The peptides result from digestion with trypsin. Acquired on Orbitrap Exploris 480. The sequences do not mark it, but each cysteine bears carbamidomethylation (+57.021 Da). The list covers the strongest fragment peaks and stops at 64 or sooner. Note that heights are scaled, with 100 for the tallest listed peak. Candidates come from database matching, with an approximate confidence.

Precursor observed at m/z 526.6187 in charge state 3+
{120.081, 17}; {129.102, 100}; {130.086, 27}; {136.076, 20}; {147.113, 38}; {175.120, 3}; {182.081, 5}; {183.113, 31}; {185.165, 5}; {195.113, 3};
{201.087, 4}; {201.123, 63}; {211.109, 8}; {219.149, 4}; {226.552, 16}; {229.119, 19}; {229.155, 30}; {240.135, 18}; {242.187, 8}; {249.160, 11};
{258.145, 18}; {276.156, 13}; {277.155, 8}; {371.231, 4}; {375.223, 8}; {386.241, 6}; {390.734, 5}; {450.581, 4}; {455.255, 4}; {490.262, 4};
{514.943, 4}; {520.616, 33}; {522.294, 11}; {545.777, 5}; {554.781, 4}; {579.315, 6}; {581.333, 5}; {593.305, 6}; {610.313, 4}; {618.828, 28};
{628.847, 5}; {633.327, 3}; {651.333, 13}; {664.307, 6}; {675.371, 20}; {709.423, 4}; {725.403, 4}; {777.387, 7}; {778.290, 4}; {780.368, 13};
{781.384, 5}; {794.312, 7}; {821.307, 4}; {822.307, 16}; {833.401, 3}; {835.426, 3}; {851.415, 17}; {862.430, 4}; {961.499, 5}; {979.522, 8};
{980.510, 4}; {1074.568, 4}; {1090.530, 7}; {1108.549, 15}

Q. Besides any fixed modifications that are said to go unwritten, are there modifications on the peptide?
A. Modifications to report: none.

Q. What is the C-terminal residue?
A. Lysine, i.e. K.

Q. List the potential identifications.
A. EVIKEKAEEFVEK, confident

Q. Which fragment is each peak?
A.
129.102  y1-H2O
201.123  a2
147.113  y1
520.616  parent-H2O 3+
618.828  y10 2+
130.086  y1-NH3
675.371  y11 2+
229.119  b2
258.145  y2-H2O
851.415  y7
120.081  Imm-F
1108.549  y9
276.156  y2
651.333  y5
780.368  y6
522.294  y4
979.522  y8
375.223  y3
242.187  int IK
211.109  b2-H2O
1090.530  y9-H2O
593.305  b10-H2O 2+
386.241  int KEK
581.333  b5-H2O
961.499  y8-H2O
545.777  y9-H2O 2+
390.734  b7-H2O 2+
490.262  y8 2+
610.313  y10-NH3 2+
709.423  b6-H2O
201.087  int AE
450.581  y11 3+
455.255  b8-H2O 2+
371.231  int IKE
554.781  y9 2+
833.401  y7-H2O
633.327  y5-H2O